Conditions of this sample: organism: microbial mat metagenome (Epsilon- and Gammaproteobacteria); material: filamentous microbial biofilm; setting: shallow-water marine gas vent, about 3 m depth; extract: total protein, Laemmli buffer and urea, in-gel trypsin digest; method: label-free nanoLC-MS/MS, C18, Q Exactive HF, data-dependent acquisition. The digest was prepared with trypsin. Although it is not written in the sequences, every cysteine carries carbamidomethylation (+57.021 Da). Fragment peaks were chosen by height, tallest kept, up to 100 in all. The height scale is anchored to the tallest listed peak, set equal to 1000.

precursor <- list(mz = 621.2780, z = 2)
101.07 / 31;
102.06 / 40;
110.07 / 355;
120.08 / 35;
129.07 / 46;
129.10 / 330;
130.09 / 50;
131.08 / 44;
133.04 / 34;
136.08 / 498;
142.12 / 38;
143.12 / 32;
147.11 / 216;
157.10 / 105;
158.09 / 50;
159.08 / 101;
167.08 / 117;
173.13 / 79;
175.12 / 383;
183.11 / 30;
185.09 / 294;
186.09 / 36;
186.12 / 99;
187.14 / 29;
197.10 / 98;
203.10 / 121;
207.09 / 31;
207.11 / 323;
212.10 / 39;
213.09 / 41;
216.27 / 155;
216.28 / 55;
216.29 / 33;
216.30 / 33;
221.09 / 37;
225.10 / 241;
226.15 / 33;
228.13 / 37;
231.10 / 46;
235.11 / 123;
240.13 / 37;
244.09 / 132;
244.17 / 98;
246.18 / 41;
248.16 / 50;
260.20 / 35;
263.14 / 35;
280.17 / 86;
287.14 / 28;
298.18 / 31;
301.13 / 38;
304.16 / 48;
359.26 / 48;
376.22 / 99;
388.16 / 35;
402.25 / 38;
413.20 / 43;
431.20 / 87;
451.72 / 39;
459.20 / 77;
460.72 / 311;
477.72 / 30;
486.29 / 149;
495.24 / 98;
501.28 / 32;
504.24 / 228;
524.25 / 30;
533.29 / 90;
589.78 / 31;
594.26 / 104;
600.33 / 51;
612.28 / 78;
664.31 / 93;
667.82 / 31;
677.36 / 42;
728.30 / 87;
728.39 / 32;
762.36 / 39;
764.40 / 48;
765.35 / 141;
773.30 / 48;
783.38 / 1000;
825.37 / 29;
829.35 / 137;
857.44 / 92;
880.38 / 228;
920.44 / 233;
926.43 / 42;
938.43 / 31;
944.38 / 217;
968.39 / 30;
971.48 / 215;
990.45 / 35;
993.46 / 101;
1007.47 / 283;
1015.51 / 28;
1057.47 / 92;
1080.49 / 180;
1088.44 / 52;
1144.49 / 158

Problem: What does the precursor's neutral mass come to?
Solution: 1240.541 Da; that is (m/z − 1.00728) times 2.

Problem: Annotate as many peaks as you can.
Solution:
| m/z | ion |
|---|---|
| 102.06 | imm(E) |
| 136.08 | imm(Y) |
| 157.10 | a2 |
| 158.09 | y1-NH3 |
| 167.08 | b2-H2O |
| 175.12 | y1 |
| 185.09 | b2 |
| 280.17 | b3-H2O |
| 287.14 | y2-NH3 |
| 298.18 | b3 |
| 304.16 | y2 |
| 413.20 | b4 |
| 524.25 | y4 |
| 612.28 | precursor-H2O²⁺ |
| 664.31 | y6-CH4SO |
| 728.30 | y6 |
| 765.35 | y7-CH4SO |
| 829.35 | y7 |
| 880.38 | y8-CH4SO |
| 944.38 | y8 |
| 993.46 | y9-CH4SO |
| 1057.47 | y9 |
| 1080.49 | y10-CH4SO |
| 1144.49 | y10 |

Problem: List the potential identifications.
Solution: PSIDTGM[Oxidation]GYER
Assignment confidence: 99%

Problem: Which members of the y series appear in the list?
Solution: y1, y2, y4, y6, y7, y8, y9 and y10.